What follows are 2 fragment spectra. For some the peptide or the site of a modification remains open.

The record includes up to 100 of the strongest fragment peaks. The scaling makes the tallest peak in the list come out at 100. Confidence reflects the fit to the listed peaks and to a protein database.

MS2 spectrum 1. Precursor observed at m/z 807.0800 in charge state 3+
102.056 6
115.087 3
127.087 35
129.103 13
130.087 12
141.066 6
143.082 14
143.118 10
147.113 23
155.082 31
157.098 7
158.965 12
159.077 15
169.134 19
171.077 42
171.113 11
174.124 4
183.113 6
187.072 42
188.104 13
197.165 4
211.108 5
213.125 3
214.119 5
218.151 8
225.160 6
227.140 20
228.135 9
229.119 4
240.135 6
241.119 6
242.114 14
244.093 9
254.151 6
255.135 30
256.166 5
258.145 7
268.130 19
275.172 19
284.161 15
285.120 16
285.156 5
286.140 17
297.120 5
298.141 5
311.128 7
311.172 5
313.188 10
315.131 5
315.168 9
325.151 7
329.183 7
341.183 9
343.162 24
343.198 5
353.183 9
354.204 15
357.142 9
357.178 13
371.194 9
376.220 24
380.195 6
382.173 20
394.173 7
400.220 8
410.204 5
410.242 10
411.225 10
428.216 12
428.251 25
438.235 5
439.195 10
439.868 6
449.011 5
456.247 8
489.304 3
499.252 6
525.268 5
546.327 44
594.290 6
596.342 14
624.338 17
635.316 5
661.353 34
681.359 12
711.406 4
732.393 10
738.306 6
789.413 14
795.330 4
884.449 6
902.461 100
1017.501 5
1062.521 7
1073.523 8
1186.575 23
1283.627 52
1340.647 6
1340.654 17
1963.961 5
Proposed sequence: unidentified

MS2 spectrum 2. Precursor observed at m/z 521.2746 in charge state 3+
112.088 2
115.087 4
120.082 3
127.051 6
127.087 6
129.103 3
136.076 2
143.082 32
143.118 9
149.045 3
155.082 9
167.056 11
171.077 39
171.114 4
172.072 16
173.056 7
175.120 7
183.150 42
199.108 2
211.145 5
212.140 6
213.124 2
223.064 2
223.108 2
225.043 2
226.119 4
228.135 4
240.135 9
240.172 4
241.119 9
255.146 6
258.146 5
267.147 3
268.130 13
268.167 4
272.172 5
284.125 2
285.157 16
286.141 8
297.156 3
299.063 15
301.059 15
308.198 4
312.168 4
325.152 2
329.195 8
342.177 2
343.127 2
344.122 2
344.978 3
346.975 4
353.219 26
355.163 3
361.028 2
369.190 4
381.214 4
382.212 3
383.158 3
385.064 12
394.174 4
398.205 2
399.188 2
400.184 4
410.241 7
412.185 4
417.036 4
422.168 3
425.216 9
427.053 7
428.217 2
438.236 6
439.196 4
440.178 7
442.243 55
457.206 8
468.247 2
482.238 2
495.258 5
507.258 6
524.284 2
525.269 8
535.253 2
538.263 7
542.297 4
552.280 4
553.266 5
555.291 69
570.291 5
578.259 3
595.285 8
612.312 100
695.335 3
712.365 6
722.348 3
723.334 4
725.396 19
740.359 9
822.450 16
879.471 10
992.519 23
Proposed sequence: unknown

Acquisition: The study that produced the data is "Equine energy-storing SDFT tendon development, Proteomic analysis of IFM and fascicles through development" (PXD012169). Source organism: Equus caballus. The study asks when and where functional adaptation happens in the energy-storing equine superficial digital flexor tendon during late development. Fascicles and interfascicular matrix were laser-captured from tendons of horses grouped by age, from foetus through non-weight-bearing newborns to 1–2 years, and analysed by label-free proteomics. Proteins were cut into peptides with trypsin. Which instrument? Q Exactive.